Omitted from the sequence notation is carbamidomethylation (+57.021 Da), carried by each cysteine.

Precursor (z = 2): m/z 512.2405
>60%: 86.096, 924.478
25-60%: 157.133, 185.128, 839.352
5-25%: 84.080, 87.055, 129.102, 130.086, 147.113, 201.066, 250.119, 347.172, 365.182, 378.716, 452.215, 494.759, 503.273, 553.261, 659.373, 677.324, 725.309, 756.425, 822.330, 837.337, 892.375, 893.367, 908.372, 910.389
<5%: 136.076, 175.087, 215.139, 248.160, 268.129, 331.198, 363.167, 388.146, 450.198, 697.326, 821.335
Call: IANGDTSW[Dioxidation]K (0.90)
Elemental formula: C43H66N12O17
Theoretical neutral mass: 1022.4669 Da
Mass error: -0.4 ppm
Bond coverage: 7 of 8
Fragment annotation:
- 84.080: imm. K-17
- 86.096: imm. L/I
- 87.055: imm. N
- 129.102: y1-18
- 130.086: y1-17
- 147.113: y1
- 157.133: a2
- 185.128: b2
- 268.129: y4-18(2+)
- 347.172: y2-18
- 365.182: y2
- 388.146: int(NGDT)
- 452.215: y3
- 553.261: y4
- 725.309: y6
- 821.335: y7-18
- 822.330: y7-17
- 839.352: y7
- 892.375: y8-18
- 893.367: y8-17
- 910.389: y8

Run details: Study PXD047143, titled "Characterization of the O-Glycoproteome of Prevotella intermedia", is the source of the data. Origin (species): Prevotella intermedia ATCC 25611 = DSM 20706. Conditions of this sample: strain: ATCC 25611. The enzyme used for digestion was trypsin. The measurements were made on Orbitrap Fusion Lumos.